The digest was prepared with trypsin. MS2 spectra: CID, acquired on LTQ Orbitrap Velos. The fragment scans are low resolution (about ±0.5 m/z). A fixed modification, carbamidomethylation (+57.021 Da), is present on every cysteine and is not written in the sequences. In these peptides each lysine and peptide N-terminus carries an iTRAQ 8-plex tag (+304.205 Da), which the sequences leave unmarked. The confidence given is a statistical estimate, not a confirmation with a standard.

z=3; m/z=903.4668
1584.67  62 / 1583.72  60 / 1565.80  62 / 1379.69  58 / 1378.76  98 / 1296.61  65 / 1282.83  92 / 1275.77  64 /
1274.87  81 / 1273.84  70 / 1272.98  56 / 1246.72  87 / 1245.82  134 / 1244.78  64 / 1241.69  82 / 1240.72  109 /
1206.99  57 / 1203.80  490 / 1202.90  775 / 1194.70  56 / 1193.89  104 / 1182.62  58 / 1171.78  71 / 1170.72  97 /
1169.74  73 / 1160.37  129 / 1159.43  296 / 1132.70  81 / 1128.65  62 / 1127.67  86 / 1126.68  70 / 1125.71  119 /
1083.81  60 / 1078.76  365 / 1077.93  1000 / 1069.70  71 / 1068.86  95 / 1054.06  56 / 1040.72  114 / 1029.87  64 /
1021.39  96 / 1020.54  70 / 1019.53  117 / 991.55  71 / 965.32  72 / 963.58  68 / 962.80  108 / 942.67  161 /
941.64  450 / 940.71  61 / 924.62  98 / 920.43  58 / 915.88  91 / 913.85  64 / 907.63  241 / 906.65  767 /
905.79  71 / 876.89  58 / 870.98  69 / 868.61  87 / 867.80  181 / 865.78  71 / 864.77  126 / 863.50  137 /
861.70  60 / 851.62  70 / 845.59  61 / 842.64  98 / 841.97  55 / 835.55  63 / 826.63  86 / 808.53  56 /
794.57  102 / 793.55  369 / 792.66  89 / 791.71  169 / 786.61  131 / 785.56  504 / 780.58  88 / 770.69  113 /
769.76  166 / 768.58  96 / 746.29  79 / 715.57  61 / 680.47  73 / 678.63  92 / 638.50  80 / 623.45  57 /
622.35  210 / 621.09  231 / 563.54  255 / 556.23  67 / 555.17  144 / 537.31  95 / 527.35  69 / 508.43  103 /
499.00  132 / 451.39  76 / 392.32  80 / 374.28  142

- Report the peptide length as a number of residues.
  20 residues long.

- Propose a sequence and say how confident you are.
  SYPQVTFPEDDEEIVRINPR [99%]

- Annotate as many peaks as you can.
  1077.93 (y18^2+), 1159.43 (y19^2+), 621.09 (y10^2+), 791.71 (y13^2+), 555.17 (b2), 499.00 (y4 or y8^2+), 864.77 (y14^2+), 1125.71 (y9), 1240.72 (y10), 537.31 (b2-18), 678.63 (y11^2+), 915.88 (y15^2+), 1127.67 (b7), 1241.69 (y10 M+1), 392.32 (b1), 1126.68 (y9 M+1), 527.35 (a2), 556.23 (b2 M+1), 1584.67 (b11 M+1), 1128.65 (b7 M+1), 1583.72 (b11)

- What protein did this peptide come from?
  Sprouty-related, EVH1 domain-containing protein 2 (Spred2, Q3C2P8, Rattus norvegicus), residues 197 to 216.

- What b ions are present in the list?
  b1, b2, b7 and b11.